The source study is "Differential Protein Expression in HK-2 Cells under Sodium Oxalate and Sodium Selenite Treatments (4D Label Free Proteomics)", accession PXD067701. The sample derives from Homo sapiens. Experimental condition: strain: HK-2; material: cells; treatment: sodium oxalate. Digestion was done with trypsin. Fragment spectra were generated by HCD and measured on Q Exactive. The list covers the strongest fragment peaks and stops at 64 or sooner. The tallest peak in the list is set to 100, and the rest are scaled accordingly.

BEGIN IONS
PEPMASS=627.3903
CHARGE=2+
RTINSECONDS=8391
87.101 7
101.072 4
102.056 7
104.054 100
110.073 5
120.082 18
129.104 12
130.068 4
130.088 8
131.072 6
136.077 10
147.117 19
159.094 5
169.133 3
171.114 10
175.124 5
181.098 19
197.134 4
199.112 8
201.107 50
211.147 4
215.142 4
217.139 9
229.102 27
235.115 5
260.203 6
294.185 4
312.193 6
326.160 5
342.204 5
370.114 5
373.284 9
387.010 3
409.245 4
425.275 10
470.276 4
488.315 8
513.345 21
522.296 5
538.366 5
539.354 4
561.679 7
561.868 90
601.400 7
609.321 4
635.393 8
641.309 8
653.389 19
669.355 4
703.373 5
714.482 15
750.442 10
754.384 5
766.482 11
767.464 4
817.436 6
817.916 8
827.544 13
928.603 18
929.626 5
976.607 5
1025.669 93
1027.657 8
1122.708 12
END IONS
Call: MPPTILIDLLK, 99%
Mods: none
Precursor error: +15.6 ppm
Intensity explained: 68%
Bonds covered: 10 of 10
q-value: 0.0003
Protein's organism: Homo sapiens
Observed mass: 1252.766 Da
Peptide ends: one end was not made by the enzyme
Ions assigned: 104.054 [imm. M]; 1025.669 [y9]; 561.868 [y10^2]; 201.107 [a2]; 229.102 [b2]; 513.345 [y9^2]; 653.389 [PTILID internal]; 147.117 [y1]; 928.603 [y8]; 714.482 [y6]; 827.544 [y7]; 1122.708 [y10]; 129.104 [y1-18]; 373.284 [y3]; 488.315 [y4]; 130.088 [y1-17]; 601.400 [y5]; 260.203 [y2]; 312.193 [PTI internal]; 342.204 [LID internal]; 326.160 [b3]; 538.366 [PTILI internal]; 215.142 [TI internal]; 409.245 [PPTI internal]; 294.185 [PTI-18 internal]